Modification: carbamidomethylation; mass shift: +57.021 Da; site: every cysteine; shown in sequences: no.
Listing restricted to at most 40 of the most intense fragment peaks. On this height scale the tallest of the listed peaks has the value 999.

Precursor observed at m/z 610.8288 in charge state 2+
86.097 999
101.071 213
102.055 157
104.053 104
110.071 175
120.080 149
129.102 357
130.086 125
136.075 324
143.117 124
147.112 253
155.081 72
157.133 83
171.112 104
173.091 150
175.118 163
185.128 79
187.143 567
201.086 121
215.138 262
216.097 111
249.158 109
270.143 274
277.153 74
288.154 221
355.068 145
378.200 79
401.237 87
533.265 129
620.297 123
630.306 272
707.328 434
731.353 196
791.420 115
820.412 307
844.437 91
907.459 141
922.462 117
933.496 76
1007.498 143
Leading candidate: SSLLLSSPSSSR
Probability: 99%
Alternative assignments: none in contention
Mods: none | Molecular formula: C50H89N15O20 | Precursor error: +1.8 ppm | Protein's organism: Sparus aurata | Stretches of unproven order: S1-L3, P8-S11
Annotation:
86.097 999 imm. L/I
101.071 213 unknown
102.055 157 unknown
104.053 104 unknown
110.071 175 unknown
120.080 149 unknown
129.102 357 unknown
130.086 125 unknown
136.075 324 unknown
143.117 124 unknown
147.112 253 unknown
155.081 72 unknown
157.133 83 unknown
171.112 104 unknown
173.091 150 unknown
175.118 163 y1
185.128 79 unknown
187.143 567 unknown
201.086 121 unknown
215.138 262 unknown
216.097 111 unknown
249.158 109 unknown
270.143 274 b3-H2O
277.153 74 unknown
288.154 221 b3
355.068 145 unknown
378.200 79 unknown
401.237 87 b4
533.265 129 y5
620.297 123 y6
630.306 272 unknown
707.328 434 y7
731.353 196 unknown
791.420 115 unknown
820.412 307 y8
844.437 91 unknown
907.459 141 unknown
922.462 117 unknown
933.496 76 y9
1007.498 143 unknown

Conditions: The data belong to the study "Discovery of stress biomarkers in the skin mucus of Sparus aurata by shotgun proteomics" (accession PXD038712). Source species: Sparus aurata. Sample details: material: skin mucus; treatment: hypoxia. Protease used: trypsin. The spectra were recorded on Q Exactive.